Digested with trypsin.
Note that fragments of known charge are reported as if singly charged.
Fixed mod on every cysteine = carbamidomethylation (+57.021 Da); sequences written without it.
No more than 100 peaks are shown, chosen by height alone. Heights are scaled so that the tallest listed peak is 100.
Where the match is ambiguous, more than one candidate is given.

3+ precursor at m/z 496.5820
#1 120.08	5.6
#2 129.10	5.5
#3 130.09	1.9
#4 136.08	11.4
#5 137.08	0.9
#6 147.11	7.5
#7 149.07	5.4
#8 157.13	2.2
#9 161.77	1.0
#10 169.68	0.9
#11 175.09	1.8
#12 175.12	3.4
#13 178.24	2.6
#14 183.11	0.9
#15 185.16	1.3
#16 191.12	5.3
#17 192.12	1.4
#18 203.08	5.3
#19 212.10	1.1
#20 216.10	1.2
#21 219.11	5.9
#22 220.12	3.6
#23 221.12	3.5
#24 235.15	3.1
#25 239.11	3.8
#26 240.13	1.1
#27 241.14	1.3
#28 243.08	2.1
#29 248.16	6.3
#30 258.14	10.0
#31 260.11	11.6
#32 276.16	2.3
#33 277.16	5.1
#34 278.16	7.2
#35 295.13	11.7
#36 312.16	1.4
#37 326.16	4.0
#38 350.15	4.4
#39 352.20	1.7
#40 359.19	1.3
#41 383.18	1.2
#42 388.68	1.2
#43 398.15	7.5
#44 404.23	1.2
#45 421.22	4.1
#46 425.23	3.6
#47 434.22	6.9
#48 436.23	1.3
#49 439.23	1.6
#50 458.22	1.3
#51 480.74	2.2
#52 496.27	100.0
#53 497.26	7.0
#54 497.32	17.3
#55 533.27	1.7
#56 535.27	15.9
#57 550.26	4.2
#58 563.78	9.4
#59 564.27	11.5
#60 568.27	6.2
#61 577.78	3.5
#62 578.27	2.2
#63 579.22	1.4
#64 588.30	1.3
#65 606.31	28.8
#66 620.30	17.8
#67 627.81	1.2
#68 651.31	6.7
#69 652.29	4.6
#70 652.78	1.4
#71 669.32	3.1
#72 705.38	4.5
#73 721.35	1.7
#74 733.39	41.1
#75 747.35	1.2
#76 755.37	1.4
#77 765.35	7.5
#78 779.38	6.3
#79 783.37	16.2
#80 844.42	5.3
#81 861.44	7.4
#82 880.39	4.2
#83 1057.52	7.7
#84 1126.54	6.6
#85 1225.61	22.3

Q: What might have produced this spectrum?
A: {"HTLSETNVATGETK": "secure"}

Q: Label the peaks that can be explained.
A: 129.10 [y(1)-H2O] | 130.09 [y(1)-NH3] | 147.11 [y(1)] | 239.11 [b(2)] | 248.16 [y(2)] | 326.16 [b(6)-H2O++] | 352.20 [b(3)] | 359.19 [y(3)-H2O] | 383.18 [b(7)-H2O++] | 421.22 [b(4)-H2O] | 434.22 [y(4)] | 439.23 [b(4)] | 535.27 [y(5)] | 550.26 [b(5)-H2O] | 568.27 [b(5)] | 588.30 [y(6)-H2O] | 606.31 [y(6)] | 651.31 [b(6)-H2O] | 669.32 [b(6)] | 705.38 [y(7)] | 755.37 [a(7)] | 765.35 [b(7)-H2O] | 783.37 [b(7)]

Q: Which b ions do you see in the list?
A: b2, b3, b4, b5, b6 and b7.

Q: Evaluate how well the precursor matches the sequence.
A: The calculated m/z is 496.5827, so the error is -1.5 ppm.

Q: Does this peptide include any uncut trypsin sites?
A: Missed sites: 0.